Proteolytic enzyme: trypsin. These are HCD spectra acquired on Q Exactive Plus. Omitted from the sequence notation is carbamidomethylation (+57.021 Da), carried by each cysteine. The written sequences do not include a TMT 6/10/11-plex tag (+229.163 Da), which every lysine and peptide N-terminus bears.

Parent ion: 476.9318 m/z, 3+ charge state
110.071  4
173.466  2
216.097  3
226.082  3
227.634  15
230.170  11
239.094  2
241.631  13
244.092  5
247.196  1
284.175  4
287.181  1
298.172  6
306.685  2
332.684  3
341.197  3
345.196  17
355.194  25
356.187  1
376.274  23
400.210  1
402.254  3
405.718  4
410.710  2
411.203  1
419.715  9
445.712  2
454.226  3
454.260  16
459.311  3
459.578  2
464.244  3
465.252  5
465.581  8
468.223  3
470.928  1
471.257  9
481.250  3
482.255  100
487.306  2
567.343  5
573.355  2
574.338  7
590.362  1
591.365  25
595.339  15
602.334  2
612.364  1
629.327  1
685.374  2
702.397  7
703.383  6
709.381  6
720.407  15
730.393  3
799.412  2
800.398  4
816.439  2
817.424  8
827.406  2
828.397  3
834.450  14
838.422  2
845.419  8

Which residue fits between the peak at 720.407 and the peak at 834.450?
For a gap of 114.043, the match is asparagine (N), with residue mass 114.043.

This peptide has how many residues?
8 residues long.

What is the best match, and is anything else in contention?
DHINENTK, 0.99

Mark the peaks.
ion	m/z
y1	376.274
y3	591.365
y4	720.407
y5	834.450
b1	345.196
b2	482.255
b2(2+)	241.631
b3	595.339
b3(2+)	298.172
b4	709.381
b4(2+)	355.194
b5	838.422
b5(2+)	419.715
y2-H2O	459.311
y3-H2O	573.355
y3-NH3	574.338
y3-H2O(2+)	287.181
y4-H2O	702.397
y4-NH3	703.383
y5-H2O	816.439
y5-NH3	817.424
b2-H2O	464.244
b5-H2O(2+)	410.710
b5-NH3(2+)	411.203
b6-NH3(2+)	468.223
a2	454.260
a3	567.343
parent-H2O(3+)	470.928
parent-NH3(3+)	471.257
int. NT	216.097
int. NE-H2O	226.082
int. NE	244.092
immonium H	110.071
whole tag	230.170

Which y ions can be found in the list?
y1, y3, y4 and y5.

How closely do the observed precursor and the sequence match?
Error -2.7 ppm vs. calculated m/z 476.9331.

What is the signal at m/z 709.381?
For m/z 709.381, the assignment is b4: the first 4 residues (DHIN), charge 1+.